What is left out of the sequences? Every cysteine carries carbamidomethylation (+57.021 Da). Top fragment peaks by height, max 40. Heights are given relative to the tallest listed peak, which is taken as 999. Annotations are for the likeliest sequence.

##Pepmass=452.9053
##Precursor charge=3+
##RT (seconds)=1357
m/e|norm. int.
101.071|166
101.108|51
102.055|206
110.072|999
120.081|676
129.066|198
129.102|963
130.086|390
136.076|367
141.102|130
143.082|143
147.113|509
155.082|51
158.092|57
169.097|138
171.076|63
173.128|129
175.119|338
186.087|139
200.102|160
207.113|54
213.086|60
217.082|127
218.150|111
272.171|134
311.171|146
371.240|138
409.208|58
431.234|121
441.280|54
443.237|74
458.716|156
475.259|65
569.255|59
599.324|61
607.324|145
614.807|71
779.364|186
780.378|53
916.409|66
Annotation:
147.113  y1
409.208  y3
779.364  y7
458.716  y8^2
614.807  y12^2
441.280  b5
129.102  y1-H2O
130.086  y1-NH3
169.097  b2-NH3
120.081  b3-H2O^2
311.171  b4-NH3
101.108  a1
129.066  internal-GA
143.082  internal-AA
158.092  internal-GQ-CO
186.087  internal-GQ
200.102  internal-GAA
101.071  immonium Q
110.072  immonium H
First choice: KGAALHGQGQFDK
Assignment confidence: strong, 90%
Precursor mass error: -0.4 ppm
Share of listed intensity explained: 67%
Bonds covered: 5 of 12
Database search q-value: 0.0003
Source protein: STI1 domain-containing protein (PANT1444_LOCUS3404, A0A7S0E4X2)
Position in protein: 75-87
Stretches of unproven order: G2-L5, G7-Q10, F11-D12

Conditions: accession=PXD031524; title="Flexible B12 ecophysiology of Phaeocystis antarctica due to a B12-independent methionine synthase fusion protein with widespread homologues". The sample was taken from Phaeocystis antarctica. The study examines how the Antarctic haptophyte Phaeocystis antarctica responds to a matrix of iron and vitamin B12 conditions, testing whether it requires B12. Cultures were analysed by label-free shotgun proteomics with proteogenomics, which detected a B12-independent methionine synthase fusion protein (MetE-fusion). Proteins were digested with trypsin. The experiment used Q Exactive as its mass spectrometer.